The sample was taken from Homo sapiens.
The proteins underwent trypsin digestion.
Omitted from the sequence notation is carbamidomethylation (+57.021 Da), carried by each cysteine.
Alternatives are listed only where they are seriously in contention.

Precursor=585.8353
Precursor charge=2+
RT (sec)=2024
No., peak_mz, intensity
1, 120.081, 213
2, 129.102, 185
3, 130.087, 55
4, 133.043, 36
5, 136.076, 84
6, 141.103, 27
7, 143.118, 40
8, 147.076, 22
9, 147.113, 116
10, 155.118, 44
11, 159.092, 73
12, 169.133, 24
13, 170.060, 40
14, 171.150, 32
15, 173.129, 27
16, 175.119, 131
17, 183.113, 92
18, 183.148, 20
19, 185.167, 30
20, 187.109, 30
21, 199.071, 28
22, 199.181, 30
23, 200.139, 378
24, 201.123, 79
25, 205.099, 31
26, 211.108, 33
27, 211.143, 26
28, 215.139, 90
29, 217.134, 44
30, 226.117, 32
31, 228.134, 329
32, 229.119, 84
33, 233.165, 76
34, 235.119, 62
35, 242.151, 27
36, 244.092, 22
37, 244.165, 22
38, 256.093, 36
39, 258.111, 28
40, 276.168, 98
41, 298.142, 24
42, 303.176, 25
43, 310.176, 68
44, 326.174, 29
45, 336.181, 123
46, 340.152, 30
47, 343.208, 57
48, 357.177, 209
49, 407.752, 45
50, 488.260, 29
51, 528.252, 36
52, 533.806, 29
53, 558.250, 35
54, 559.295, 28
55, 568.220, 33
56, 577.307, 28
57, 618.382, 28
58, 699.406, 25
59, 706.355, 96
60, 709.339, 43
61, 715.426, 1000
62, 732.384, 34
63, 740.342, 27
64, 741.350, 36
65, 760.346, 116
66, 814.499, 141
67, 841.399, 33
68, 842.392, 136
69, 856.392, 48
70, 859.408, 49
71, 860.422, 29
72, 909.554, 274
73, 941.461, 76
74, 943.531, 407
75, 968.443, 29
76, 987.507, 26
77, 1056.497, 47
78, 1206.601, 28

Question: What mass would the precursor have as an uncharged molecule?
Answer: 1169.656 Da, which is the difference m/z − 1.00728 multiplied by 2.

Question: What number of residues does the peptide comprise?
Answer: Residues: 10.

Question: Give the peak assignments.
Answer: y1 +R 175.119, y3 +PA 343.208, y5 +FK 618.382, y6 +P 715.426, y7 +V 814.499, y7++ 407.752, y8 +E 943.531, b2 +NI 228.134, b3 +E 357.177, b2-NH3 211.108, b3-NH3 340.152, a2 200.139, EV-CO internal 201.123, EV internal 229.119, EVP internal 326.174, imm(F) 120.081

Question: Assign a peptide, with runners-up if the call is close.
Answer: NIEVPFKPAR, 0.99

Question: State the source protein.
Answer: Cytoplasmic aconitate hydratase (ACO1, P21399), residues 73 to 82.

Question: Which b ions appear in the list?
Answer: b2 and b3.

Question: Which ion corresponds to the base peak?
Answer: m/z 715.426 is y6: the last 6 residues (PFKPAR), charge 1+.

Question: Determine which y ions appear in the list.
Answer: y1, y3, y5, y6, y7 and y8.